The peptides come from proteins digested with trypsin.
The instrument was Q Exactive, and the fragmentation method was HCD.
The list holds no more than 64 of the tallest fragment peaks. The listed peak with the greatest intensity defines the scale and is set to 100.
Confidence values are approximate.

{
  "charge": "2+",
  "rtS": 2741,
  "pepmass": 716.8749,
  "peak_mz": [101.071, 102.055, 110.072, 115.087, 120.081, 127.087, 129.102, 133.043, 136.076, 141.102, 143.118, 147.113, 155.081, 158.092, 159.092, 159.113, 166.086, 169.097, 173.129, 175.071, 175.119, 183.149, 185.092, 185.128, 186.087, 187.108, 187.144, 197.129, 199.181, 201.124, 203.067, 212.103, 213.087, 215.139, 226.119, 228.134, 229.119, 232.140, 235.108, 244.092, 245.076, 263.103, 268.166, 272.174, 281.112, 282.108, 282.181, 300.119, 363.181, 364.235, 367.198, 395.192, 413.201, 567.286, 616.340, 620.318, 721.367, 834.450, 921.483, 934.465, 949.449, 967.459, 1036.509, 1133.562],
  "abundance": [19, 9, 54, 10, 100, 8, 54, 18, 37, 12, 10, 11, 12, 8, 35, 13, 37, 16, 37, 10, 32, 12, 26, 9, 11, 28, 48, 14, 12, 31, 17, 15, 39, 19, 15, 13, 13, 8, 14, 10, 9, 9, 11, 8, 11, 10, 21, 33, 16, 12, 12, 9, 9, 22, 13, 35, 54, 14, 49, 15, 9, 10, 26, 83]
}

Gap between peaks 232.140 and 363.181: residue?
The gap is 131.041, which matches methionine (M), residue mass 131.040.

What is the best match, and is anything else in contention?
VSIPDSLTGSIMGR
Est. probability: 99%

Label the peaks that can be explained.
y1-NH3 = 158.092; a2 = 159.113; b2-H2O = 169.097; y1 = 175.119; b2 = 187.108; y2 = 232.140; internal PDS-H2O = 282.108; b3-H2O = 282.181; internal PDS = 300.119; y3 = 363.181; internal SIPD = 413.201; y11^2 = 567.286; y6 = 620.318; y7 = 721.367; y8 = 834.450; y9 = 921.483; y10 = 1036.509; y11 = 1133.562